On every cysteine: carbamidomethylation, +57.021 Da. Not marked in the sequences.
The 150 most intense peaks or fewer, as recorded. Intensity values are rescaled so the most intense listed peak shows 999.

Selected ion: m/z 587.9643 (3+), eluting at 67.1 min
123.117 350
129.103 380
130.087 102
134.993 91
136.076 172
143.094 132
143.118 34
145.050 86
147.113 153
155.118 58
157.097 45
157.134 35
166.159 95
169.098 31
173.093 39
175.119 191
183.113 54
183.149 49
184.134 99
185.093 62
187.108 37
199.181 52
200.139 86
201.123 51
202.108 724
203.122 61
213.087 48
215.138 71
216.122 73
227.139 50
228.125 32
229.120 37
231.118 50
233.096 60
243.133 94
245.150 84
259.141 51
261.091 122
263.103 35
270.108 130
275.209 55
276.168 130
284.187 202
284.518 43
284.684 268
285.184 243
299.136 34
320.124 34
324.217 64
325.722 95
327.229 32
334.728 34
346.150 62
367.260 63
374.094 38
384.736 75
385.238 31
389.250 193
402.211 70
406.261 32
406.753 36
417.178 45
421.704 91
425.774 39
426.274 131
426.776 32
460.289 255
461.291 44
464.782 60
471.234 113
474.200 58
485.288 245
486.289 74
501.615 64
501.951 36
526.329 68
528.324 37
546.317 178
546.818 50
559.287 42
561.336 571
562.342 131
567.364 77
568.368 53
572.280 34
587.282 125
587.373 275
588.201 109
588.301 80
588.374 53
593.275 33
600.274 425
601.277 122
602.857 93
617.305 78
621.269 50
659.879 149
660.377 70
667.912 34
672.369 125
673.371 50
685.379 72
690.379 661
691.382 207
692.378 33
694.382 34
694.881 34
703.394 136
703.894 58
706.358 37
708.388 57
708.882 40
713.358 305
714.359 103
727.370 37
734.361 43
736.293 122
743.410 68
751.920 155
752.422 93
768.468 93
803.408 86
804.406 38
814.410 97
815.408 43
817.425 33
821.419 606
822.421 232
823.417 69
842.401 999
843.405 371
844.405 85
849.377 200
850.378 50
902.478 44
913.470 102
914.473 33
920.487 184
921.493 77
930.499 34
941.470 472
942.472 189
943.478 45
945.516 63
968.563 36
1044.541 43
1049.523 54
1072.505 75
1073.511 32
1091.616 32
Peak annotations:
175.119  y1 +R
276.168  y2 +T
389.250  y3 +L
460.289  y4 +A
561.336  y5 +T
690.379  y6 +E
821.419  y7 +M
920.487  y8 +V
1049.523  y9 +E
471.234  b4
600.274  b5 +E
713.358  b6 +L
842.401  b7 +E
421.704  b7++
941.470  b8 +V
1072.505  b9 +M
259.141  y2-NH3
672.369  y6-H2O
803.408  y7-H2O
402.211  y7-H2O++
902.478  y8-H2O
572.280  a5
814.410  a7
913.470  a8
173.093  TA internal
201.123  EV-CO internal
203.122  VM-CO internal
215.138  LT internal
229.120  EV internal
231.118  VM internal
233.096  ME-CO internal
243.133  EL internal
261.091  ME internal
461.291  y4 iso1
562.342  y5 iso1
601.277  b5 iso1
673.371  y6-H2O iso1
691.382  y6 iso1
714.359  b6 iso1
804.406  y7-H2O iso1
815.408  a7 iso1
822.421  y7 iso1
843.405  b7 iso1
844.405  b7 iso2
914.473  a8 iso1
921.493  y8 iso1
942.472  b8 iso1
943.478  b8 iso2
1073.511  b9 iso1
Likeliest peptide: DRQAELEVMETALTR
Estimated confidence: 0.99
Chemical formula: C72H124N22O27S
Calculated monoisotopic mass: 1760.8727 Da
Matched intensity: 48%
Cleavages seen: 11 of 14
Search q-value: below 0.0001
Source protein: Cellulose synthase (UDP-forming), family GT2 (Esi_0004_0105, D8LMC3)
Protein positions: 524-538
Taxon: Ectocarpus siliculosus
Observed mass: 1760.871 Da
Order taken from the database: D1-A4
Another precursor seems to contribute: IPGDFGFDPSNLYSRPELAKK, 4+, precursor 588.56. Ions: y1 147.113, y2 275.209, b6 587.282, y5 588.374, b8 849.377, y9 1091.616

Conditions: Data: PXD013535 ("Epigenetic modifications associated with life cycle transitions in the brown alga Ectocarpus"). Sample: Ectocarpus siliculosus. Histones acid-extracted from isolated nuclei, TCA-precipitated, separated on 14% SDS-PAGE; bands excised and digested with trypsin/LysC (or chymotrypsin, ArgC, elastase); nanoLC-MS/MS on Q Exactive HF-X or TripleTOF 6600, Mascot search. Sample conditions: strain: Ec32; material: histones from isolated nuclei; extract: acid-extracted histones, SDS-PAGE gel band, protease digest. Cleaved with trypsin. Instrument: Q Exactive HF-X, HCD.